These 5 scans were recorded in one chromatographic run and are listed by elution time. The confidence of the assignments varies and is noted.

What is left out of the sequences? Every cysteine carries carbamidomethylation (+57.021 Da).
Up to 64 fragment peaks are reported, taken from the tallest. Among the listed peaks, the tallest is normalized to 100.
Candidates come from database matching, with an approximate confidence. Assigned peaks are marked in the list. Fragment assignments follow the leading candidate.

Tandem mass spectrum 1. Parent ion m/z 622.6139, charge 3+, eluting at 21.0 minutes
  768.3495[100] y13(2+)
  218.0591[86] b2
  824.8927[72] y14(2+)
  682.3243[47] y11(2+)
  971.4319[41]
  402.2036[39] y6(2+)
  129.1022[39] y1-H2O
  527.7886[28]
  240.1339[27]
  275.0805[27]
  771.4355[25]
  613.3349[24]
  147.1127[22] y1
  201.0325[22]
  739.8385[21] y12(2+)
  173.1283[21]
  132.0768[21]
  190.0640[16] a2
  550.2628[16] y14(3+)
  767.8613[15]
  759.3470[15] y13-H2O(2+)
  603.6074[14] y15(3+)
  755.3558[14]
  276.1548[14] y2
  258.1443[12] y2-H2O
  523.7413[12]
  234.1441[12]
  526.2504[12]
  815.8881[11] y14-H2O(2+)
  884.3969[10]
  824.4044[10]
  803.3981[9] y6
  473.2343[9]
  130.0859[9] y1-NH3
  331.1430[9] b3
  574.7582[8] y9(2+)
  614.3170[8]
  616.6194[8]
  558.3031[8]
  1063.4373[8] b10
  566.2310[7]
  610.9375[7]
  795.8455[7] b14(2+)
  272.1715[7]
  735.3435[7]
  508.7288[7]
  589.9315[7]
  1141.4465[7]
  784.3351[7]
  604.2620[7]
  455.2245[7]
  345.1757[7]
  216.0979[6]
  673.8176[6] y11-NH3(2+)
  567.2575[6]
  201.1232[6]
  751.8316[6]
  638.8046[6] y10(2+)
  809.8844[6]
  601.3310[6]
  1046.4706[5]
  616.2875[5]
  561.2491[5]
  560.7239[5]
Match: GCLGN(+0.98)SKTEDQRNEEK (secure)

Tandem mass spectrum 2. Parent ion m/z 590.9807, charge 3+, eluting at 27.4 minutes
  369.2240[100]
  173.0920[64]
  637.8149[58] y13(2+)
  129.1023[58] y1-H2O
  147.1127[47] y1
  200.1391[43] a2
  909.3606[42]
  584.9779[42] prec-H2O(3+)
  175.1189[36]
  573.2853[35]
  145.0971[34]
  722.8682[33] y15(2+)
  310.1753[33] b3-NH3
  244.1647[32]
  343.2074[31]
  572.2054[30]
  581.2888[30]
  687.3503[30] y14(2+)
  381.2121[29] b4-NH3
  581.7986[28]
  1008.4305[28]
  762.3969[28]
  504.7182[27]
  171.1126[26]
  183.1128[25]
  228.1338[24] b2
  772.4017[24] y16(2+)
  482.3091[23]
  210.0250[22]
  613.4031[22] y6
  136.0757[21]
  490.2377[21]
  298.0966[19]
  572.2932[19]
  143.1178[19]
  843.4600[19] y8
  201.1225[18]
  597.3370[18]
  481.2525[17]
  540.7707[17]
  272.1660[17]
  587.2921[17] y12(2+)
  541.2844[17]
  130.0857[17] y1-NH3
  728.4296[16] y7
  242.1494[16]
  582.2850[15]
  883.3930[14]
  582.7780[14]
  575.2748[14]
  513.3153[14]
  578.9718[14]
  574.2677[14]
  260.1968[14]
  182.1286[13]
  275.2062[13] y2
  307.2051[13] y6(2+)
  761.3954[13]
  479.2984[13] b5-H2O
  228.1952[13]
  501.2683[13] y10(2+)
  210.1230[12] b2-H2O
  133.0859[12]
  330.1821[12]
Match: QVVAVTGDGTN(+0.98)DGPALKK (secure)

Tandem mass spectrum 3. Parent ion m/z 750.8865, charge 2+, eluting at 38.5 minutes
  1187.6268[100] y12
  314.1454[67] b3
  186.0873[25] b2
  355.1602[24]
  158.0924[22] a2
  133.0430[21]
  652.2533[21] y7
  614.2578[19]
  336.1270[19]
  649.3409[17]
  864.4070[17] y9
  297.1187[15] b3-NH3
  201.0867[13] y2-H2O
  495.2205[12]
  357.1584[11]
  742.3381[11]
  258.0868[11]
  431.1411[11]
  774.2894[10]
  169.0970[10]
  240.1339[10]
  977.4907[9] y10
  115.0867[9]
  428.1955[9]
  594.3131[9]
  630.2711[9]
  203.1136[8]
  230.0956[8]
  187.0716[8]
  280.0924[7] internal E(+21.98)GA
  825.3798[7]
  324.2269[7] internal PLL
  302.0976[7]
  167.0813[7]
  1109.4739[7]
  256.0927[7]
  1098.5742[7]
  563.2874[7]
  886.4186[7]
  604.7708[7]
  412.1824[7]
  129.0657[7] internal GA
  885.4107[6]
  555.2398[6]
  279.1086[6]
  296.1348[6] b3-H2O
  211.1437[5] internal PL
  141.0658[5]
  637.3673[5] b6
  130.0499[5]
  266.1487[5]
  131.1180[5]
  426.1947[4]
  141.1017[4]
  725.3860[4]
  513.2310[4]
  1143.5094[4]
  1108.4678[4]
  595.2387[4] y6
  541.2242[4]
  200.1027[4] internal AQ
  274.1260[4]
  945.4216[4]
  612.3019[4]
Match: NAQPLLLVGPEGAEA + a sodium ion in place of a proton (+21.982 Da) (site open) (uncertain)

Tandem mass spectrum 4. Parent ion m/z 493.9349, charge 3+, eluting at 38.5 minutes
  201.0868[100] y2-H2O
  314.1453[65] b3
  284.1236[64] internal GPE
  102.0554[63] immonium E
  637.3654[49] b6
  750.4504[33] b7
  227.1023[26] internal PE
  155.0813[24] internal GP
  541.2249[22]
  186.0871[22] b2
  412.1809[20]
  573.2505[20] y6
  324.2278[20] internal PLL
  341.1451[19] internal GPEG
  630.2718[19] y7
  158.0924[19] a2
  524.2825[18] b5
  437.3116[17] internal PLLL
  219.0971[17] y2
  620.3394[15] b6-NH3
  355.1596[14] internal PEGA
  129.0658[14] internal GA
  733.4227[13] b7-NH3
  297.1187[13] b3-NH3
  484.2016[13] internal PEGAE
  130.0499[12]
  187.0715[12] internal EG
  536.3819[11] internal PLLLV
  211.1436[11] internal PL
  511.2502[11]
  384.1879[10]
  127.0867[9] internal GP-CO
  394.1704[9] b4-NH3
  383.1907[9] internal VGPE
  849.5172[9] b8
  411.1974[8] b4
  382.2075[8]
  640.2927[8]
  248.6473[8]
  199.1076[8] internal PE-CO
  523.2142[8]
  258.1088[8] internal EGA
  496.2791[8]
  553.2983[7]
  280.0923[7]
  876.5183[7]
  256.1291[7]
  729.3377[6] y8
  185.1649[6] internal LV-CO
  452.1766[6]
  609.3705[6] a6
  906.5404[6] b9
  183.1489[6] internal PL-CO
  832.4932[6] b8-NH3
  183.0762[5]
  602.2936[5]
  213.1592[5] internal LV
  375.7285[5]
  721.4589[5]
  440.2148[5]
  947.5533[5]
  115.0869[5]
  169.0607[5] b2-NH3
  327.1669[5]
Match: NAQPLLLVGPEGAEA as its M+1 isotope (secure)

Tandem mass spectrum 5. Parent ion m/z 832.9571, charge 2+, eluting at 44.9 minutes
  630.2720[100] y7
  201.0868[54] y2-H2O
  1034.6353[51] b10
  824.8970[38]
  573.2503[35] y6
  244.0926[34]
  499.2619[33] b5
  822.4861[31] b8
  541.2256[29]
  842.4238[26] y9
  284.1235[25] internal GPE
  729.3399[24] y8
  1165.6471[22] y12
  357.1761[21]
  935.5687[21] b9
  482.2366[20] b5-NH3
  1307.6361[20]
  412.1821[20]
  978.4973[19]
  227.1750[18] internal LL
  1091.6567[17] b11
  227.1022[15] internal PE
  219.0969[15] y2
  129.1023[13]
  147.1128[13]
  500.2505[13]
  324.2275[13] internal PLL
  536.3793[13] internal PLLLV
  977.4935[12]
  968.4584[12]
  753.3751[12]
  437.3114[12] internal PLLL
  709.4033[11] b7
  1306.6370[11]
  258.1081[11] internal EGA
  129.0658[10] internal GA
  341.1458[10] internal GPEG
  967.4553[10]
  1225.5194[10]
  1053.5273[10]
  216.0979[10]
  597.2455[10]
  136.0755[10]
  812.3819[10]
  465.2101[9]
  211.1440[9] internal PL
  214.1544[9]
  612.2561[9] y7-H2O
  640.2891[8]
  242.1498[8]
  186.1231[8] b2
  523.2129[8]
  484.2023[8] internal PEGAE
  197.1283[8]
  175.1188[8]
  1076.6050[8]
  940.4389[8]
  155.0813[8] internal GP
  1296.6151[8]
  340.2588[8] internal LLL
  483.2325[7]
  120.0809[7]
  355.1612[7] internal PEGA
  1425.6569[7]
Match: GKNAQPLLLVGPEGAEA as its M+1 isotope (secure)

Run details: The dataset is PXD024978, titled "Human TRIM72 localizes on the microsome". The sample comes from Homo sapiens. The study asks which vesicles human TRIM72 binds when it is overexpressed in cells. Strep-tagged human TRIM72 was expressed in HEK293T cells and affinity purified, and the microvesicle-containing size exclusion fraction was profiled by proteomics, followed by gene ontology analysis. There is one run and no group comparison. Enzyme: trypsin. Which instrument and fragmentation? Q Exactive and HCD.